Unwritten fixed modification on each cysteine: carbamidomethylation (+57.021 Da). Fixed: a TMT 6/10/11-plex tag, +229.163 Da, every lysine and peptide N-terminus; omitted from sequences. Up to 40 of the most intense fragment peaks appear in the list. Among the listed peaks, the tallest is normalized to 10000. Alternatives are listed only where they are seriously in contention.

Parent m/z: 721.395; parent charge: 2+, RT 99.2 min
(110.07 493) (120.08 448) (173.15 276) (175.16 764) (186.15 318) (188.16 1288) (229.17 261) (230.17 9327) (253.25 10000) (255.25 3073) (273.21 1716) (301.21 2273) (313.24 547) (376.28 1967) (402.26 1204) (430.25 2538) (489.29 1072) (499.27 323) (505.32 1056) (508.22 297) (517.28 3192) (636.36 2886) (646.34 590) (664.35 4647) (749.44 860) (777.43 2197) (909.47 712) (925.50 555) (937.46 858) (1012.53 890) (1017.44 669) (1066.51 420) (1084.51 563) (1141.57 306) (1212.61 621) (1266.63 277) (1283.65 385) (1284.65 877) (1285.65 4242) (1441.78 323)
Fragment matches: immonium F = 120.08, cleaved tag = 230.17, a1 = 273.21, b1 = 301.21, y1 = 376.28, a2 = 402.26, b2 = 430.25, a3 = 489.29, b3-H2O = 499.27, y2 = 505.32, int. SFIC = 508.22, b3 = 517.28, a4 = 636.36, b4-H2O = 646.34, b4 = 664.35, a5 = 749.44, b5 = 777.43, a6 = 909.47, y5 = 925.50, b6 = 937.46, y6 = 1012.53, b7 = 1066.51, y7 = 1141.57, parent = 1441.78
Sequence: AESFICEK
Estimated confidence: 99%
Bonds covered: 7 of 7
From protein: C-type lectin domain-containing protein (MGAL_10B010837, A0A8B6FQV4)
Location: 340-347
Taxon: Mytilus galloprovincialis
Termini: one end was not made by the enzyme
Residues whose order the peaks leave open: none

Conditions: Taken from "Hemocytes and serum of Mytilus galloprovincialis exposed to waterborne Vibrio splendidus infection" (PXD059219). Sample source (organism): Mytilus galloprovincialis. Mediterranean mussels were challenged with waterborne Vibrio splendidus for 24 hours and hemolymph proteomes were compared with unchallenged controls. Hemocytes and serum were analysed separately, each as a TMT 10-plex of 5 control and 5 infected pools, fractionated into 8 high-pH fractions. Digest: trypsin. Acquired on LTQ Orbitrap Elite.